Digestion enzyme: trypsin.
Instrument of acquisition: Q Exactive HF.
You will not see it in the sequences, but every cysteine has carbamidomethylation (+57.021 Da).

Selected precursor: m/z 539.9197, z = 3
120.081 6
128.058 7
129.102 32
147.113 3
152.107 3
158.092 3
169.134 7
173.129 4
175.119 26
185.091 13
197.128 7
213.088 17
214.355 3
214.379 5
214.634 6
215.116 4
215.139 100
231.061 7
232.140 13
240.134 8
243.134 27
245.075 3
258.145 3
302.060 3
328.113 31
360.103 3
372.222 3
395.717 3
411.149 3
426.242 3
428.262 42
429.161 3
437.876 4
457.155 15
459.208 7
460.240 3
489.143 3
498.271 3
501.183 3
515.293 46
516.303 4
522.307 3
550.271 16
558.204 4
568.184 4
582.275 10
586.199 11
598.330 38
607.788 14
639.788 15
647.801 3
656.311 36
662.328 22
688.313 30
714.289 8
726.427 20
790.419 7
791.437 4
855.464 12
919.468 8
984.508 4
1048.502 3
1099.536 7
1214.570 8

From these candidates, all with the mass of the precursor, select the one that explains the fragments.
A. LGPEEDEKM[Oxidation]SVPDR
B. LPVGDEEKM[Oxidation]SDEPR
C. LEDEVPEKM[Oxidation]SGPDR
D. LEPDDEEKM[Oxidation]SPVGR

Answer: D
b and y ions matched to peaks: 1 for A, 1 for B, 3 for C and 16 for D.

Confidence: confident, 99%
Explained peaks: 175.119 (y1 +R); 232.140 (y2 +G); 428.262 (y4 +PV); 214.634 (y4²⁺); 515.293 (y5 +S); 258.145 (y5²⁺); 662.328 (y6 +M[Oxidation]); 790.419 (y7 +K); 395.717 (y7²⁺); 919.468 (y8 +E); 460.240 (y8²⁺); 1048.502 (y9 +E); 582.275 (y10²⁺ +D); 639.788 (y11²⁺ +D); 688.313 (y12²⁺ +P); 459.208 (y12³⁺); 243.134 (b2 +LE); 158.092 (y1-NH3); 215.116 (y2-NH3); 498.271 (y5-NH3); 598.330 (y6-CH4SO); 726.427 (y7-CH4SO); 855.464 (y8-CH4SO); 984.508 (y9-CH4SO); 1099.536 (y10-CH4SO); 550.271 (y10-CH4SO²⁺); 1214.570 (y11-CH4SO); 607.788 (y11-CH4SO²⁺); 656.311 (y12-CH4SO²⁺); 215.139 (a2); 169.134 (PV-CO internal); 185.091 (SP internal); 197.128 (PV internal); 213.088 (PD internal); 231.061 (DD internal); 245.075 (DE internal); 328.113 (PDD internal); 360.103 (DDE internal); 457.155 (EPDD internal); 489.143 (DDEE internal); 586.199 (PDDEE internal); 714.289 (PDDEEK internal)